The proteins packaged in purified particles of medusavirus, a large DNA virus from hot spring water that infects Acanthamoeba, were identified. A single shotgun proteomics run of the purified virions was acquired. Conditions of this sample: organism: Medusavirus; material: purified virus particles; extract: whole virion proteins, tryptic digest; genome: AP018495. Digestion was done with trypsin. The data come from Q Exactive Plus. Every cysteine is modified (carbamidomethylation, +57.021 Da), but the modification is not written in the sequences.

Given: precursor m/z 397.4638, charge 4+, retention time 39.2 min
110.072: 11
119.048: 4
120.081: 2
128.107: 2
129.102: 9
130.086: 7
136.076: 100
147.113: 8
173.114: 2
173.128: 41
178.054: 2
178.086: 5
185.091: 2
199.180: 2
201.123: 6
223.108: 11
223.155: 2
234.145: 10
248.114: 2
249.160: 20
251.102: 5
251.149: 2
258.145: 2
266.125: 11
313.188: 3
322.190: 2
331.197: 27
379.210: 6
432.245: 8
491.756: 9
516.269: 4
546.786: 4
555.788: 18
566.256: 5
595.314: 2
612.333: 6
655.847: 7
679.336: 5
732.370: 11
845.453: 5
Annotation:
136.076 → Y immonium
173.128 → int. SL-CO
331.197 → y3+
249.160 → a2+
555.788 → y10++
223.108 → int. YS-CO
110.072 → H immonium
266.125 → int. GAH
732.370 → y6+
234.145 → y2+
129.102 → y1-H2O+
491.756 → y8++
147.113 → y1+
432.245 → y4+
655.847 → y12++
130.086 → y1-NH3+
612.333 → y11++
379.210 → int. LGAH
201.123 → int. SL
845.453 → y7+
251.102 → int. YS
546.786 → y10-H2O++
313.188 → y3-H2O+
258.145 → int. SLG
223.155 → int. HL-CO
322.190 → int. AHL
185.091 → int. PS
251.149 → int. HL
595.314 → y5+
Hits:
1. LYSLGAHLHYTPSK | 99%
PTMs: none; Precursor mass error: +0.5 ppm; Bond coverage: 11 of 13; Neutral mass: 1585.826 Da; Order not shown by the fragments: L1-Y2, G5-A6